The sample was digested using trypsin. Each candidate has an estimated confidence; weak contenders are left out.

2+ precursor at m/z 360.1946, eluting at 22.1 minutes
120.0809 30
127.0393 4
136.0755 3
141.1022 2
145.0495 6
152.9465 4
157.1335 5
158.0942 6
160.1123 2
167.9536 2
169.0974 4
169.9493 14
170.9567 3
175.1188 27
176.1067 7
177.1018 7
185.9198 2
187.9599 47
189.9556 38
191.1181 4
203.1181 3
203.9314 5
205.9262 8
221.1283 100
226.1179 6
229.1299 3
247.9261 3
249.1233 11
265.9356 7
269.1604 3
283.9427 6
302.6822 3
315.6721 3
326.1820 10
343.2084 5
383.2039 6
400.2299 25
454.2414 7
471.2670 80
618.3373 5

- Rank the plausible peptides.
  TFAGPAR [0.99]

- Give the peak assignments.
  175.1188 = y1 | 343.2084 = y3 | 400.2299 = y4 | 471.2670 = y5 | 618.3373 = y6 | 249.1233 = b2 | 158.0942 = y1-NH3 | 229.1299 = y2-NH3 | 326.1820 = y3-NH3 | 383.2039 = y4-NH3 | 454.2414 = y5-NH3 | 221.1283 = a2 | 141.1022 = internal PA-CO | 169.0974 = internal PA | 226.1179 = internal AGP | 120.0809 = imm(F)

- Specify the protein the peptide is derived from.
  Tripeptidyl-peptidase 2 (PTSG_10288, F2UQV8, Salpingoeca rosetta), residues 763 to 769.